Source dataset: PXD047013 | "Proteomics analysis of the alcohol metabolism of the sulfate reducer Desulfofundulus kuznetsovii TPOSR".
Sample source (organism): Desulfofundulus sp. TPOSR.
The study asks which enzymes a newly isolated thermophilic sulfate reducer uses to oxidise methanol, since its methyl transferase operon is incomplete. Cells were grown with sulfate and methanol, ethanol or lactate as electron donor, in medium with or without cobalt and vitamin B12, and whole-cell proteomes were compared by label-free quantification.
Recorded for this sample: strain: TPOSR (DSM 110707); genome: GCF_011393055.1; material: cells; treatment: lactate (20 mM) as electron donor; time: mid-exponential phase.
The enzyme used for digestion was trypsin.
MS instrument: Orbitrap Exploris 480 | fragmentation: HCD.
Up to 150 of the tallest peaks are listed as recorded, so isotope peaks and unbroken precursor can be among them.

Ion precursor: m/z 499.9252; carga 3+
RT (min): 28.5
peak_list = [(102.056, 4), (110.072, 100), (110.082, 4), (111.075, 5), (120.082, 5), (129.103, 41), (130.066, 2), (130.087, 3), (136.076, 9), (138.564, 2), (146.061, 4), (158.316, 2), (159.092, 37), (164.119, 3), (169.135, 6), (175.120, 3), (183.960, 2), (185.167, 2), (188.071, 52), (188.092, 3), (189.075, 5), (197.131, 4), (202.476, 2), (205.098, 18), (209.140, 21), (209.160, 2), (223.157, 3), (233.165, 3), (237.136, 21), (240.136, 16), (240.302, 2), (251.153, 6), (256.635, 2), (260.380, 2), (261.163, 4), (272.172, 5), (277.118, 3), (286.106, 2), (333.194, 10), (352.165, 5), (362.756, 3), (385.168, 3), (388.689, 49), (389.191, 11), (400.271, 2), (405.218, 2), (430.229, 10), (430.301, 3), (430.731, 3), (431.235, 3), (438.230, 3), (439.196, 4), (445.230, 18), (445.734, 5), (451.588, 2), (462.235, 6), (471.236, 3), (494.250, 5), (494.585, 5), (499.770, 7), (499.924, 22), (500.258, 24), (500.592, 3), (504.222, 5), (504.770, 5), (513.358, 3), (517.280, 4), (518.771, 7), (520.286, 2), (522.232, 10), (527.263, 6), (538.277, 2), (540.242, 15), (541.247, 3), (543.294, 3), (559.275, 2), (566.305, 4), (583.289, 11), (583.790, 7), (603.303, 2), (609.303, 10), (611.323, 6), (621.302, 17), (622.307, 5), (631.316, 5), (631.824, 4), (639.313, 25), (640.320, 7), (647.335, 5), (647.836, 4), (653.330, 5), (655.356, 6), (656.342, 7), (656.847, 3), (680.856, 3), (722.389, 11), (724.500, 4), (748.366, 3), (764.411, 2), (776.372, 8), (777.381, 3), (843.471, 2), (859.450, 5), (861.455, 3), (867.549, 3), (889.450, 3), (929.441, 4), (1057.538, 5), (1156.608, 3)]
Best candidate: HVDSTVHLFEKW (very strong)
Modifications: none | Precursor error: +8.4 ppm | Residues whose order the peaks leave open: none
Peaks accounted for: 110.072 = imm. H, 388.689 = b7++, 159.092 = imm. W, 639.313 = b6, 500.258 = prec+++ iso1, 499.924 = prec+++, 237.136 = b2, 209.140 = a2, 205.098 = y1, 445.230 = b8++, 621.302 = b6-H2O, 540.242 = b5, 722.389 = y5, 389.191 = b7++ iso1, 583.289 = b10++, 430.229 = y6++, 609.303 = y4, 522.232 = b5-H2O, 333.194 = y2, 776.372 = b7, 640.320 = b6 iso1, 518.771 = b9++, 583.790 = b10++ iso1, 251.153 = int(HL), 462.235 = y3, 527.263 = int(HLFE), 631.316 = y10++, 111.075 = imm. H iso1, 647.335 = b11++, 445.734 = b8++ iso1, 622.307 = b6-H2O iso1, 859.450 = y6, 120.082 = imm. F, 352.165 = b3, 494.585 = prec-NH3+++ iso1, 494.250 = prec-NH3+++, 102.056 = imm. E, 647.836 = b11++ iso1, 261.163 = int(LF), 439.196 = b4, 223.157 = int(HL-CO), 431.235 = y6++ iso2, 680.856 = y11++, 889.450 = b8, 500.592 = prec+++ iso2, 277.118 = int(FE), 777.381 = b7 iso1, 430.731 = y6++ iso1, 541.247 = b5 iso1, 233.165 = int(LF-CO), 405.218 = int(FEK)